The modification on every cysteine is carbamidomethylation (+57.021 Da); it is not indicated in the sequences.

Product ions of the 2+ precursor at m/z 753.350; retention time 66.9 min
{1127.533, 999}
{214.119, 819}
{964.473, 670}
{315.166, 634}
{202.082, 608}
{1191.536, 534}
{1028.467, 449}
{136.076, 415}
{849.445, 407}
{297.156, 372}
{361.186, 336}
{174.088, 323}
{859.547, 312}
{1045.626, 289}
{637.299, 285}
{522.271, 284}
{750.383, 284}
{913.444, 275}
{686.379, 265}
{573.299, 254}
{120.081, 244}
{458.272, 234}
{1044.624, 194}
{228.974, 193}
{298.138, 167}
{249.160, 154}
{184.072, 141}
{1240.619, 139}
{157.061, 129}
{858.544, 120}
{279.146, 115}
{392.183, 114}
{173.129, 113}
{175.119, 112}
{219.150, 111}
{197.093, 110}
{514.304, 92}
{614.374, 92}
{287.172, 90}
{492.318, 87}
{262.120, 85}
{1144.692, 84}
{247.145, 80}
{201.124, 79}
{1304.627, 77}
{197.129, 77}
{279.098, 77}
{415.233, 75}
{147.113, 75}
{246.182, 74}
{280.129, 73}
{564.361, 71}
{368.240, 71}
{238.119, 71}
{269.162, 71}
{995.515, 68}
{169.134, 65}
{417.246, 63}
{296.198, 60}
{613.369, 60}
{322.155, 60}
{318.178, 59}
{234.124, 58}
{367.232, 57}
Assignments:
mz,ion
1127.533,y(9)-CH4SO
964.473,y(8)-CH4SO
315.166,b(3)
202.082,b(2)
1191.536,y(9)
1028.467,y(8)
136.076,imm(Y)
849.445,y(7)-CH4SO
297.156,b(3)-H2O
174.088,a(2)
637.299,y(5)
522.271,y(4)
750.383,y(6)
913.444,y(7)
686.379,y(6)-CH4SO
573.299,y(5)-CH4SO
458.272,y(4)-CH4SO
298.138,b(3)-NH3
184.072,b(2)-H2O
1240.619,y(10)-CH4SO
392.183,int(LYD)
175.119,y(1)
287.172,a(3)
1304.627,y(10)
322.155,y(2)
Peptide: NSLYDYLDSIM(+15.99)R
Chance of being right: 0.99
Also possible: -
Modifications: oxidation on M11
Calculated monoisotopic mass: 1504.6868 Da
Bonds covered: 9 of 11
Observed mass: 1504.685 Da

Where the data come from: Sample conditions: organism: Metallosphaera javensis and Candidatus Micrarchaeota ARM-1; material: whole cells; treatment: co-culture with symbiont ARM-1. Enzyme used for proteolysis: trypsin. Mass spectrometer: Orbitrap Exploris 480. Fragmentation method: HCD.